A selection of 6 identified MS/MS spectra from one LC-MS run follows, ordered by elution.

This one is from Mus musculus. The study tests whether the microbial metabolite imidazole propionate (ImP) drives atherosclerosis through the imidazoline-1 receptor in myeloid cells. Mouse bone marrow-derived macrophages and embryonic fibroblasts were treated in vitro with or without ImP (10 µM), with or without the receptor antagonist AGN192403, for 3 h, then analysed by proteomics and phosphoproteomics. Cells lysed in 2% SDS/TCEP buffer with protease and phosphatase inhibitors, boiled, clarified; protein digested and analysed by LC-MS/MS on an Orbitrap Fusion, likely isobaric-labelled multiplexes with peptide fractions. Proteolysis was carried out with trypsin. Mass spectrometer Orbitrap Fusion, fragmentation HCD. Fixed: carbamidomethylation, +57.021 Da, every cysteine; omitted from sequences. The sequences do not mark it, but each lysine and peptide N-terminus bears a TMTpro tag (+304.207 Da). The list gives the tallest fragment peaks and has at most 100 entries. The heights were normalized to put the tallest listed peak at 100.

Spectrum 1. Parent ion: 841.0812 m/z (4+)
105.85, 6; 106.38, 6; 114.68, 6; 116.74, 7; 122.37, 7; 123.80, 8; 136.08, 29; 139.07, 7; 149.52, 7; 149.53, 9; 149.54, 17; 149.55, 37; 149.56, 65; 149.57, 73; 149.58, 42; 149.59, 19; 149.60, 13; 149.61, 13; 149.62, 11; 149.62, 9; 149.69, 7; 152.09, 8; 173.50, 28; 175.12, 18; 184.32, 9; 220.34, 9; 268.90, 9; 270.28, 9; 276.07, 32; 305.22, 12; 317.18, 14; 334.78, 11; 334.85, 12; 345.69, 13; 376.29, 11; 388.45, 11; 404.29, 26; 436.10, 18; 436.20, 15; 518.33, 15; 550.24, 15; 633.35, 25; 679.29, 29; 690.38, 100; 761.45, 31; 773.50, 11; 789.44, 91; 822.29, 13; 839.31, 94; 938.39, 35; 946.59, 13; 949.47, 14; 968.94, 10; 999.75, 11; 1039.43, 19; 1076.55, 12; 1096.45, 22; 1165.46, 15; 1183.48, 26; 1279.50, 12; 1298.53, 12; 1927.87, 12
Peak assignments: 175.12 (y1 +R), 436.20 (y3 +TC), 550.24 (y4 +N), 679.29 (y5 +E), 839.31 (y6 +C), 938.39 (y7 +V), 1039.43 (y8 +T), 1096.45 (y9 +G), 1183.48 (y10 +S), 404.29 (b1 +V), 518.33 (b2 +N), 633.35 (b3 +D), 690.38 (b4 +G), 789.44 (b5 +V), 949.47 (b6 +C), 822.29 (y6-NH3), 376.29 (a1), 761.45 (a5), 276.07 (int CD), 436.10 (int CDC), 136.08 (immonium Y), 305.22 (tag ion)
Likeliest peptide: VNDGVCDCCDGTDEYNSGTVCENTCR, probability 99%
Molecular formula: C122[13C]7H202N38[15N]2O55S5
Theoretical neutral mass: 3360.3018 Da
Matched intensity: 53%

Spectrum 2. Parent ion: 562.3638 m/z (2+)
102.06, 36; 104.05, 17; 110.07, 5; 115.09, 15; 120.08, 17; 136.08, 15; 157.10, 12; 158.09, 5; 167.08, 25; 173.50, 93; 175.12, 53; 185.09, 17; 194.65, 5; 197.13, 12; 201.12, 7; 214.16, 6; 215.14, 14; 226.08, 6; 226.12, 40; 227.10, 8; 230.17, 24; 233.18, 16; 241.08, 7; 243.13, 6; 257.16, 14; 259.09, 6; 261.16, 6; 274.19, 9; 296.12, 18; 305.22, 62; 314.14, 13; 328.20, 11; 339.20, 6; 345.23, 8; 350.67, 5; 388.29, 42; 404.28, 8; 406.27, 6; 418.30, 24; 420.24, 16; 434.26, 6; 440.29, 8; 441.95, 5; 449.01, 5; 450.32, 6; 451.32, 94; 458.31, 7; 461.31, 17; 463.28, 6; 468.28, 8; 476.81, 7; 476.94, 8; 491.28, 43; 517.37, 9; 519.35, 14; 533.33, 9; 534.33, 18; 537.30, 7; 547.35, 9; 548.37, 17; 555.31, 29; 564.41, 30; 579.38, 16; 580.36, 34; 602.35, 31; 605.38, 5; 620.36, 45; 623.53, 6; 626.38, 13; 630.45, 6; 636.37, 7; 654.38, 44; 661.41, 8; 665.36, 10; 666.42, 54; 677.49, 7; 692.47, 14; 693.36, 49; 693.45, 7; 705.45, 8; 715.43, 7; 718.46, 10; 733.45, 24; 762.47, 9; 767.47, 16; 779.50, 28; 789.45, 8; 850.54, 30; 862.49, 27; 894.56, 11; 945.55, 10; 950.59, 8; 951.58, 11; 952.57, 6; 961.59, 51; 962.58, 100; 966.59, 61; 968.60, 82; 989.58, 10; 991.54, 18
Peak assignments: 175.12 (y1 +R), 274.19 (y2 +V), 345.23 (y3 +A), 458.31 (y4 +L), 605.38 (y5 +F), 718.46 (y6 +L), 406.27 (b1 +T), 519.35 (b2 +L), 666.42 (b3 +F), 779.50 (b4 +L), 850.54 (b5 +A), 158.09 (y1-NH3), 257.16 (y2-NH3), 328.20 (y3-NH3), 120.08 (immonium F), 305.22 (tag ion)
Likeliest peptide: TLFLAVR, probability 90%
Molecular formula: C47[13C]7H91N11[15N]2O12
Theoretical neutral mass: 1122.7086 Da
Matched intensity: 17%

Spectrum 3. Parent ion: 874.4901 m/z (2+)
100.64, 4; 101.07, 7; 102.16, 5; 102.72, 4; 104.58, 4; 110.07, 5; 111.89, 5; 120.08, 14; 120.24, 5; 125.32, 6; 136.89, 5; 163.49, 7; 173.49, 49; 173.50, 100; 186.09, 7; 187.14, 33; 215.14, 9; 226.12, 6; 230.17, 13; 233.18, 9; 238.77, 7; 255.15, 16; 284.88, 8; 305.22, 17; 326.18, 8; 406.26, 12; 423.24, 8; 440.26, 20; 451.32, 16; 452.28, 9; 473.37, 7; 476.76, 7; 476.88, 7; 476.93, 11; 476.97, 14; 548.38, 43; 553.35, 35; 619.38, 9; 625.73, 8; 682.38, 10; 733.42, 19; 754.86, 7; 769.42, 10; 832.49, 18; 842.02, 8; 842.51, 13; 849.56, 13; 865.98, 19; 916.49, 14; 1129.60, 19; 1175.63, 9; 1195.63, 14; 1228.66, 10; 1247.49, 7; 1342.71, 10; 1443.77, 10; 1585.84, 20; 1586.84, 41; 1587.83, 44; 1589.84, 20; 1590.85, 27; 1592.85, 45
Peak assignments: 440.26 (y4), 553.35 (y5 +L), 682.38 (y6 +E), 769.42 (y7 +S), 916.49 (y8 +F), 1129.60 (y10 +NV), 1228.66 (y11 +V), 1342.71 (y12 +N), 406.26 (b1 +T), 619.38 (b3 +NV), 733.42 (b4 +N), 832.49 (b5 +V), 1195.63 (b8 +FSE), 255.15 (y2-NH3), 326.18 (y3-NH3), 423.24 (y4-NH3), 865.98 (precursor-NH3 2+), 120.08 (immonium F), 305.22 (tag ion)
Likeliest peptide: TNVNVFSELPAPR, probability 99%
Molecular formula: C72[13C]7H127N19[15N]2O23
Theoretical neutral mass: 1746.9589 Da
Matched intensity: 29%

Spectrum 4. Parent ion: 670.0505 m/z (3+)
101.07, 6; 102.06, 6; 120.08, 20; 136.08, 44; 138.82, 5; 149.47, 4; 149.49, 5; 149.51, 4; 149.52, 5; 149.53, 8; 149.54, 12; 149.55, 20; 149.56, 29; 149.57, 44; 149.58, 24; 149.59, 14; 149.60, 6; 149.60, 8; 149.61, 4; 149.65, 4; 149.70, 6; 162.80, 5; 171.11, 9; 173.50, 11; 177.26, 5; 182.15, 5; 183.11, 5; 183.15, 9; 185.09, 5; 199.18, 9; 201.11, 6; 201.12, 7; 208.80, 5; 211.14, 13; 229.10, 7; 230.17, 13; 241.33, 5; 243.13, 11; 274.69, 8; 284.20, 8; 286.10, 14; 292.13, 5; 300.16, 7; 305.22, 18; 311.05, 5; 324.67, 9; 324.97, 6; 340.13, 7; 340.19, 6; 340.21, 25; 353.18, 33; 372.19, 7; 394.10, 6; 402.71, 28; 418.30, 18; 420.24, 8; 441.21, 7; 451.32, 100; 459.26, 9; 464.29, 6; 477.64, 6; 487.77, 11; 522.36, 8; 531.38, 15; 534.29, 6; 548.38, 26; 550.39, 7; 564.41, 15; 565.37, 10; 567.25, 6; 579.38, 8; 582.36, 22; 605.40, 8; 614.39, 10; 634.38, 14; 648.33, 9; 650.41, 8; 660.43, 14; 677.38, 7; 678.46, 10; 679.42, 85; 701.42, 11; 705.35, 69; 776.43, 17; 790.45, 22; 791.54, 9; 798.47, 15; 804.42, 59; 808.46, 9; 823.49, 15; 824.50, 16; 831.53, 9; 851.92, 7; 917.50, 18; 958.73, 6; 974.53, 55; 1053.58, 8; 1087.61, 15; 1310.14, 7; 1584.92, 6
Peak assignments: 451.32 (y1 +K), 582.36 (y2 +M), 679.42 (y3 +P), 340.21 (y3 2+), 808.46 (y4 +E), 420.24 (b1 +D), 534.29 (b2 +N), 648.33 (b3 +N), 705.35 (b4 +G), 804.42 (b5 +V), 917.50 (b6 +I), 974.53 (b7 +G), 1087.61 (b8 +L), 790.45 (y4-H2O), 776.43 (a5), 284.20 (int IGL), 340.19 (int LEP), 102.06 (immonium E), 305.22 (tag ion)
Likeliest peptide: DNNGVIGLLEPMK, probability 99%
Molecular formula: C76[13C]14H152N18[15N]4O26S
Theoretical neutral mass: 2007.1320 Da
Matched intensity: 39%

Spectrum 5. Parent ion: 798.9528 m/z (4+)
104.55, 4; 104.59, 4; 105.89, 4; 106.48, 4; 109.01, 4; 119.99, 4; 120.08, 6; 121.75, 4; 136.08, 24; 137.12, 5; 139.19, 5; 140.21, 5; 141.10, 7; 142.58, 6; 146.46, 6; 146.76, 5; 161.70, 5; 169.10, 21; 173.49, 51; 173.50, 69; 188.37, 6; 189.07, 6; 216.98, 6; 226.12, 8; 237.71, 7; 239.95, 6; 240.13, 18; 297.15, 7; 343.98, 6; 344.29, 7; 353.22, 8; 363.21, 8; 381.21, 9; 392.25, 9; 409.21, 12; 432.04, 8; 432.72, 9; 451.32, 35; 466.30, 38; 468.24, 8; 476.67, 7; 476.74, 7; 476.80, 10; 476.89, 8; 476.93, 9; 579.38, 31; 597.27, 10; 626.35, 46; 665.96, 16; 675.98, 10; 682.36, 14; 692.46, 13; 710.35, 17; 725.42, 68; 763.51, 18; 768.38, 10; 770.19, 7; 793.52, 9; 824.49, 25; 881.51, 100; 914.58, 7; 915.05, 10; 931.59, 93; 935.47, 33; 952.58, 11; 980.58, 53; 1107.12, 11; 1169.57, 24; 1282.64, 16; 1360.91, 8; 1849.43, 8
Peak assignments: 451.32 (y1 +K), 579.38 (y2 +Q), 692.46 (y3 +L), 763.51 (y4 +A), 931.59 (y6 +PA), 466.30 (y6 2+), 1107.12 (y19 2+), 392.25 (b1 +S), 626.35 (b3 +YA), 725.42 (b4 +V), 824.49 (b5 +V), 881.51 (b6 +G), 980.58 (b7 +V), 952.58 (a7), 141.10 (int PA-CO), 169.10 (int PA), 226.12 (int GPA), 240.13 (int PAA), 353.22 (int VGVP), 409.21 (int VPPD), 597.27 (int PPDVMG), 136.08 (immonium Y)
Likeliest peptide: SYAVVGVPPDVMGIGPAYAIPAALQK, probability 90%
Molecular formula: C136[13C]14H240N30[15N]4O39S
Theoretical neutral mass: 3191.7914 Da
Matched intensity: 56%

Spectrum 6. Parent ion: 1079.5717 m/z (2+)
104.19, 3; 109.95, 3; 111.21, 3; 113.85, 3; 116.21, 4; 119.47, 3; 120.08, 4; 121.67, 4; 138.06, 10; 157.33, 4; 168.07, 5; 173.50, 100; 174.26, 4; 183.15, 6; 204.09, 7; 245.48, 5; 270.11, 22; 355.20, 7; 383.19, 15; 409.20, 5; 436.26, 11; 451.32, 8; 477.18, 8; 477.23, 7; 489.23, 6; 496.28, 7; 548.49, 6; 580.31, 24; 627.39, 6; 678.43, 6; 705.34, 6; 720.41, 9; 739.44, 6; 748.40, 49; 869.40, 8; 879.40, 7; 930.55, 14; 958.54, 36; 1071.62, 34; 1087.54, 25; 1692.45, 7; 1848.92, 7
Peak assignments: 705.34 (y8), 1087.54 (y12), 436.26 (b1 +M), 580.31 (b3 +GS), 748.40 (b5 +PA), 958.54 (b7 +PL), 1071.62 (b8 +L), 930.55 (a7), 270.11 (int PGD), 383.19 (int LPGD), 496.28 (int PGDLL)
Likeliest peptide: MGSPAPLLPGDLLGGGSDSI, probability 90%
Molecular formula: C88[13C]7H157N21[15N]2O31S
Theoretical neutral mass: 2157.1312 Da
Matched intensity: 47%